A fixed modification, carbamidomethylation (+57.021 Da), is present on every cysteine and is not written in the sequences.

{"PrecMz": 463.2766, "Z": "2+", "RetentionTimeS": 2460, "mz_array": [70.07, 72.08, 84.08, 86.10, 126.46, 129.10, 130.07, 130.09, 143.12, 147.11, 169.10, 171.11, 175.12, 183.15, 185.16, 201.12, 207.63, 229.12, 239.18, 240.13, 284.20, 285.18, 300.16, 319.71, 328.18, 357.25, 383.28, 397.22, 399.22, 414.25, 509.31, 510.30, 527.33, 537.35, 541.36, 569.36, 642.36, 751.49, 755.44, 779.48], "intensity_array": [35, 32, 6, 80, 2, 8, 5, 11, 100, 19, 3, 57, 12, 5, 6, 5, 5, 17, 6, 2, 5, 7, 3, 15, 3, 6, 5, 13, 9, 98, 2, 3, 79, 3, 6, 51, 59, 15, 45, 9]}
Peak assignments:
* 175.12 = y1
* 414.25 = y4
* 207.63 = y4(2+)
* 527.33 = y5
* 642.36 = y6
* 755.44 = y7
* 171.11 = b2
* 284.20 = b3
* 399.22 = b4
* 397.22 = y4-NH3
* 510.30 = y5-NH3
* 143.12 = a2
* 169.10 = PA internal
* 201.12 = ID-CO internal
* 229.12 = ID internal
* 240.13 = PAA internal
* 328.18 = VID internal
* 70.07 = Imm-P
* 72.08 = Imm-V
* 86.10 = Imm-L/I
Putative peptide: AVIDIPAAR (secure)
Mods: none
Monoisotopic mass: 924.5393 Da
Precursor mass error: -0.7 ppm
Explained intensity: 78%
Observed mass: 924.539 Da
Order not fixed by the main ion series: A1-V2, P6-A8

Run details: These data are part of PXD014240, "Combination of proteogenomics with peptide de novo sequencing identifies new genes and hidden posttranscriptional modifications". The analysed material came from Sordaria macrospora. Recorded for this sample: strain: R19027 (wild type); genotype: wild type; genome: PRJNA391581; material: mycelium; time: 7 days; medium: BMM liquid medium; method: trypsin digestion, pH 8. Peptides were produced with trypsin as the protease.